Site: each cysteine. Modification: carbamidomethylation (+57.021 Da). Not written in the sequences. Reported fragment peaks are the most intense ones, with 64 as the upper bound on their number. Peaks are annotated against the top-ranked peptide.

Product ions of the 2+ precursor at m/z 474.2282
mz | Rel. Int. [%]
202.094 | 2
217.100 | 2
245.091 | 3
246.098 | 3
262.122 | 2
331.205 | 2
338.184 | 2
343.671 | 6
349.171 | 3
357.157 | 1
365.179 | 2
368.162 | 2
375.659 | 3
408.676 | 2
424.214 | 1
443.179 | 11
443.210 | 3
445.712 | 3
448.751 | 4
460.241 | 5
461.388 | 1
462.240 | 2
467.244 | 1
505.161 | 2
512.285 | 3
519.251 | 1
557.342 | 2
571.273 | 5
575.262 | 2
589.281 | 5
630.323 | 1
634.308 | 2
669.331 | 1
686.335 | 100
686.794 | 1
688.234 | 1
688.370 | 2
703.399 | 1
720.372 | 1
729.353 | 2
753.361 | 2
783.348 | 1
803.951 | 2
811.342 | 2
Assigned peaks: y4 = 460.241, y5 +E = 589.281, y6 +P = 686.335, y6(2+) = 343.671, b2 +FN = 262.122, y4-17 = 443.210, y5-18 = 571.273, y7-17 = 783.348, b2-17 = 245.091, internal PEES = 443.179
Best hit: FNPEESPK
Probability correct: 90%
PTMs: none | Formula: C42H62N10O15 | Monoisotopic mass: 946.4396 Da | Backbone bonds with an ion: 3 of 7 | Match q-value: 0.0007 | Neutral mass: 946.442 Da

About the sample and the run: Sample from Chlamydomonas reinhardtii. The sample: material: purified mitochondria; extract: immunoprecipitation eluate. The protease used was trypsin. Which instrument? Q Exactive.